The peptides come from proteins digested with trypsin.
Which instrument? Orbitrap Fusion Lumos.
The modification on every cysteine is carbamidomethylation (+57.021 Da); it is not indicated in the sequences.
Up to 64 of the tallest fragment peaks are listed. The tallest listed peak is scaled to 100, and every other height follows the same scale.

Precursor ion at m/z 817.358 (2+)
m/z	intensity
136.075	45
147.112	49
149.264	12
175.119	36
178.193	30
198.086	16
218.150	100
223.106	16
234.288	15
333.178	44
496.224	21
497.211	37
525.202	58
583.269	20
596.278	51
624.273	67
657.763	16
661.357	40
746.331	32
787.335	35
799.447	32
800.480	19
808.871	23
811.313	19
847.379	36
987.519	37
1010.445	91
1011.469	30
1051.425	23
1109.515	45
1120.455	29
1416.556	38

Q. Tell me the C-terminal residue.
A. It is lysine (K).

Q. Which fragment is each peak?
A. 136.075: imm Y | 147.112: y1 | 198.086: b3-H2O | 218.150: y2 | 333.178: y3 | 497.211: y8-NH3 2+ | 525.202: b6 | 583.269: y5 | 596.278: a7 | 624.273: b7 | 746.331: y6 | 787.335: b8 | 847.379: y7 | 1010.445: y8 | 1109.515: y9 | 1120.455: b11-H2O | 1416.556: b13

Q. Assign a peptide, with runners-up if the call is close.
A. GASGDHVYTYSYDAK, 99%

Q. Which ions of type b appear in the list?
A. b6, b7, b8 and b13.

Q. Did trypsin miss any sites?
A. Count: 0.

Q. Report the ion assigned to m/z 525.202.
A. m/z 525.202: b6, the first 6 residues (GASGDH), charge 1+.